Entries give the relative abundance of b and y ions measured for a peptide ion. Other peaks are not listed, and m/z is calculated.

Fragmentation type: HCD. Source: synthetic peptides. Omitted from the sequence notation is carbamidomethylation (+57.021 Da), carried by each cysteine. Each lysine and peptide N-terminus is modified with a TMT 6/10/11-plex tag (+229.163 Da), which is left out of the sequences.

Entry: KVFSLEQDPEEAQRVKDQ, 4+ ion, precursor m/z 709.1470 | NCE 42
(147.076,10) y1,
(262.103,3) y2,
(294.218,44) b1^2,
(343.752,36) b2^2,
(417.286,50) b3^2,
(437.769,3) y5^2,
(460.802,77) b4^2,
(501.798,3) y6^2,
(517.344,38) b5^2,
(537.317,21) y7^2,
(581.865,51) b6^2,
(587.428,23) b1,
(601.838,15) y8^2,
(619.361,17) y3,
(645.895,17) b7^2,
(666.359,6) y9^2,
(686.497,8) b2,
(703.408,87) b8^2,
(714.886,100) y10^2,
(718.430,13) y4,
(772.399,3) y11^2,
(816.456,4) b10^2,
(833.565,6) b3,
(836.429,2) y12^2,
(916.496,3) b12^2,
(920.597,7) b4,
(1001.008,2) y15^2,
(1033.681,3) b5,
(1162.724,6) b6,
(1405.809,4) b8,
(1428.764,6) y10

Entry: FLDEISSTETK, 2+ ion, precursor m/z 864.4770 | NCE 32
(376.276,31) y1,
(377.239,53) b1,
(477.323,45) y2,
(490.323,29) b2,
(605.350,100) b3,
(606.366,41) y3,
(707.414,18) y4,
(734.392,59) b4,
(794.446,24) y5,
(847.476,38) b5,
(881.478,60) y6,
(934.508,17) b6,
(994.562,26) y7,
(1021.540,8) b7,
(1122.588,7) b8,
(1123.604,56) y8,
(1238.631,25) y9,
(1251.631,16) b9,
(1351.715,23) y10,
(1352.678,22) b10

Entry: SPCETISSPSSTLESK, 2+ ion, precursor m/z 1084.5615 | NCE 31
(317.202,73) b1,
(376.276,24) y1,
(463.308,58) y2,
(592.350,11) y3,
(703.328,27) b4,
(705.434,7) y4,
(804.376,29) b5,
(806.482,7) y5,
(917.460,50) b6,
(926.464,40) y15^2,
(1004.492,33) b7,
(1077.599,100) y8,
(1091.524,45) b8,
(1164.631,45) y9,
(1251.663,84) y10,
(1364.747,25) y11,
(1465.795,22) y12,
(1594.837,8) y13,
(1705.815,10) b14,
(1851.921,39) y15

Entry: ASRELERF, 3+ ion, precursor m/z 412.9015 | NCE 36
(166.086,57) y1,
(226.119,9) y3^2,
(272.674,57) b3^2,
(301.207,84) b1,
(322.187,67) y2,
(337.195,48) b4^2,
(388.239,78) b2,
(393.737,37) b5^2,
(425.233,11) y6^2,
(451.230,96) y3,
(458.258,97) b6^2,
(468.749,45) y7^2,
(564.314,100) y4,
(693.357,83) y5